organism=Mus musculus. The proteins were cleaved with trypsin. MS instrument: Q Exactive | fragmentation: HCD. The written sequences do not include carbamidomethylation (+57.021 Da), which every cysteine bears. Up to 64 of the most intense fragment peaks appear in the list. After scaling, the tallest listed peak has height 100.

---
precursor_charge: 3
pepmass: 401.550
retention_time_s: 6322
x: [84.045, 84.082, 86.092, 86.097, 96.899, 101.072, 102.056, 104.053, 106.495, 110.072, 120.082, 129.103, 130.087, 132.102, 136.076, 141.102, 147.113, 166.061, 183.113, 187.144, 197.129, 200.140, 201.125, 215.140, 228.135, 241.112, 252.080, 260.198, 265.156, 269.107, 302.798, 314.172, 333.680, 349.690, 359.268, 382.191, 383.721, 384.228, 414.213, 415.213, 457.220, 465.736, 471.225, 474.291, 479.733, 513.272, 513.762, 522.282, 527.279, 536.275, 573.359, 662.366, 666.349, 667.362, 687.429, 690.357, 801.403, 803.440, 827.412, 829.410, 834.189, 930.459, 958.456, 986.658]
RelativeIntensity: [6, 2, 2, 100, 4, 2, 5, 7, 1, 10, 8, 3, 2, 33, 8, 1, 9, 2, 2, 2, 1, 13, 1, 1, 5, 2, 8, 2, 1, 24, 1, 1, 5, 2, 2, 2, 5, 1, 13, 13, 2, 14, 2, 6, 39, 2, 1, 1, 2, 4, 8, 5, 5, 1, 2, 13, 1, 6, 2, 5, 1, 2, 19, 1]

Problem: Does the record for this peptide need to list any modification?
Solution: No reportable modification.

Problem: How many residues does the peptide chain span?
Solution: Length: 9 residues.

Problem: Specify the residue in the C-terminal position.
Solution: Leucine or isoleucine, i.e. L/I.

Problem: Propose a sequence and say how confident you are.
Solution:
- MHLRQYELL (confident)

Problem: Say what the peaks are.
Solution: 132.10 y1 | 269.11 b2 | 382.19 b3 | 666.35 b5 | 333.68 b5(2+) | 829.41 b6 | 415.21 b6(2+) | 958.46 b7 | 479.73 b7(2+) | 536.28 b8(2+) | 803.44 y6-H2O | 471.23 b7-NH3(2+) | 241.11 a2 | 930.46 a7 | 84.05 imm(E-H2O) | 86.10 imm(L/I) | 101.07 imm(Q) | 102.06 imm(E) | 104.05 imm(M) | 110.07 imm(H) | 136.08 imm(Y)

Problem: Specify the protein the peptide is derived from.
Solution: Guanine nucleotide-binding protein G(s) subunit alpha isoforms XLas (Gnas, Q6R0H7), residues 1125 to 1133.

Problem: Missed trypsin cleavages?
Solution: 1, on the C-terminal side of R4.